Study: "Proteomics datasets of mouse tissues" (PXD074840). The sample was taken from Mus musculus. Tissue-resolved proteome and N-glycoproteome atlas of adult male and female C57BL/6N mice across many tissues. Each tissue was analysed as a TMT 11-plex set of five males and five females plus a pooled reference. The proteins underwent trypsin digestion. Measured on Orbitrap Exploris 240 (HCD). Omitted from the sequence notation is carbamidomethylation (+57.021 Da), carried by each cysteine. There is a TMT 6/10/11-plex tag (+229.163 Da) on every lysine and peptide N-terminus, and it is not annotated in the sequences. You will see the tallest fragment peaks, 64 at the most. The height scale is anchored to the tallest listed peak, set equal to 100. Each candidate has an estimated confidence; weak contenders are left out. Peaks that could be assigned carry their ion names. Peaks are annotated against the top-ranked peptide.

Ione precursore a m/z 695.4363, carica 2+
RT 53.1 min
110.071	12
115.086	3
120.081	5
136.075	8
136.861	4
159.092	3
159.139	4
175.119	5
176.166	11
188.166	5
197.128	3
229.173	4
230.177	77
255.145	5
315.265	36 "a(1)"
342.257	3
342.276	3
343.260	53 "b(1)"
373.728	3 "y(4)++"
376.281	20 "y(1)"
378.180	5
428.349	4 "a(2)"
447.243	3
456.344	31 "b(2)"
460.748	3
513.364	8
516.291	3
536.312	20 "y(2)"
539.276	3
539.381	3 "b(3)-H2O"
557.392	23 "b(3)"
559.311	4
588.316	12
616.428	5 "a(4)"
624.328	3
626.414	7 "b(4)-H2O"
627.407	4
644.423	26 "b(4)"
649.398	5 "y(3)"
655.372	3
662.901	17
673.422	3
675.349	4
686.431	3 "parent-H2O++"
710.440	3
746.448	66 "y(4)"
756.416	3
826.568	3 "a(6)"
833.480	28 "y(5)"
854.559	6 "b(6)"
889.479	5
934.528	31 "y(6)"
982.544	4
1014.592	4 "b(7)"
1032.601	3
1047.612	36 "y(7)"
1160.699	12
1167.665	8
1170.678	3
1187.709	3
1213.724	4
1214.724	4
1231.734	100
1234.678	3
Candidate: ILTSPLCK
Match probability: 90%
Modifications: only the fixed ones
Precursor error: +8.2 ppm
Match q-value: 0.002
Neutral mass: 1388.858 Da
Stretches of unproven order: none